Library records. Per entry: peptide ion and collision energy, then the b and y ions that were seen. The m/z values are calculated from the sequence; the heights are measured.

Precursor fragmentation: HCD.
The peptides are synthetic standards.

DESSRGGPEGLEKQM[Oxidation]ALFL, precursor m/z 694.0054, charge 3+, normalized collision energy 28
(132.102,31) [y1]
(245.077,13) [b2]
(279.170,100) [y2]
(392.254,3) [y3]
(458.194,7) [b9^2]
(486.704,5) [b10^2]
(543.247,7) [b11^2]
(575.242,7) [b5]
(632.263,3) [b6]
(689.285,8) [b7]
(735.845,5) [b14^2]
(809.362,19) [b15^2]
(844.881,65) [b16^2]
(901.423,66) [b17^2]
(915.380,12) [b9]
(918.470,6) [y17^2]
(972.402,8) [b10]
(974.957,13) [b18^2]
(1085.486,12) [b11]
(1214.528,15) [b12]

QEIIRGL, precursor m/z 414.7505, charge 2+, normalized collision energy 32
(132.102,7) [y1]
(189.123,5) [y2]
(258.108,5) [b2]
(286.200,3) [y5^2]
(345.224,60) [y3]
(349.203,37) [b6^2]
(458.309,100) [y4]
(571.393,90) [y5]
(700.435,17) [y6]

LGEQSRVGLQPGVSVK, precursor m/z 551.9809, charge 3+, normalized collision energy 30
(147.113,16) [y1]
(171.113,17) [b2]
(246.181,1) [y2]
(293.682,11) [y6^2]
(300.155,5) [b3]
(333.213,11) [y3]
(414.222,2) [b8^2]
(489.303,5) [y5]
(534.793,5) [b10^2]
(586.356,69) [y6]
(613.864,20) [y12^2]
(677.894,23) [y13^2]
(742.415,29) [y14^2]
(770.416,5) [b7]
(770.926,100) [y15^2]
(827.437,7) [b8]
(940.521,11) [b9]
(983.588,2) [y10]
(1068.580,6) [b10]

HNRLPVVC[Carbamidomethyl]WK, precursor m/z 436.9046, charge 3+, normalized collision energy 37
(147.113,50) [y1]
(204.609,80) [b3^2]
(252.109,15) [b2]
(261.151,40) [b4^2]
(309.677,92) [b5^2]
(333.192,43) [y2]
(359.211,100) [b6^2]
(408.210,27) [b3]
(408.746,38) [b7^2]
(488.761,6) [b8^2]
(493.223,39) [y3]
(521.294,26) [b4]
(586.324,10) [y9^2]
(592.291,17) [y4]
(691.360,4) [y5]
(717.415,49) [b6]
(816.484,30) [b7]

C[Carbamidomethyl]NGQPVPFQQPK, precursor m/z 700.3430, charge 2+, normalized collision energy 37
(147.113,15) [y1]
(244.166,25) [y2]
(275.081,40) [b2]
(332.102,62) [b3]
(372.224,9) [y3]
(372.706,3) [y6^2]
(460.161,9) [b4]
(500.283,11) [y4]
(744.404,100) [y6]
(843.472,5) [y7]
(940.525,44) [y8]